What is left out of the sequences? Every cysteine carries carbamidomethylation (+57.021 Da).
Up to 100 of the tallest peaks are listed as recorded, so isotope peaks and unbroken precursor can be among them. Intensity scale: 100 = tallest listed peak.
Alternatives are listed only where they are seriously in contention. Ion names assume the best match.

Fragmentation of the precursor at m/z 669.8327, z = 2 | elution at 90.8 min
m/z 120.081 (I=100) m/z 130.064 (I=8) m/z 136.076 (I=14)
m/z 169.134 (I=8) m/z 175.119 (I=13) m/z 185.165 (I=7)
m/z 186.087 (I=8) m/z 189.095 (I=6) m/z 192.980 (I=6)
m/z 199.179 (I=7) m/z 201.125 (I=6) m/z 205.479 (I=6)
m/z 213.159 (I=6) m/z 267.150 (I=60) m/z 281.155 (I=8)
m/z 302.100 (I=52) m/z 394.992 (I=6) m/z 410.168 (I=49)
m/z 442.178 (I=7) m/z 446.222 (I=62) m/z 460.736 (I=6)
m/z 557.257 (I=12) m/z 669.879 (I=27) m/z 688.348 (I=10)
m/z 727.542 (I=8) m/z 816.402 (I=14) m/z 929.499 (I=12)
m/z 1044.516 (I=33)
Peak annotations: 120.081 = immonium F, 267.150 = a(2), 410.168 = b(3), 446.222 = y(4), 557.257 = y(5)-H2O, 688.348 = y(6), 816.402 = y(7), 1044.516 = y(9)
Best candidate: FFDLQLEPSDK (99%)
Formula: C62H91N13O20
Calculated mass: 1337.6503 Da
Precursor mass error: +0.4 ppm
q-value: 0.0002
Source protein: Phosphoribosylformylglycinamidine synthase subunit PurS (purS, A0A3S6QN35)

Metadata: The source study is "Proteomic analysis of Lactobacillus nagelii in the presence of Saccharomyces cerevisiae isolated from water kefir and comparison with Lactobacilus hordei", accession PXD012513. Recorded for this sample: organism: Liquorilactobacillus hordei; strain: TMW 1.1822; material: whole culture cells; treatment: none (single culture); time: 10 hour; medium: water kefir medium. Enzymatic digestion was performed using trypsin. Acquisition: HCD on Q Exactive HF.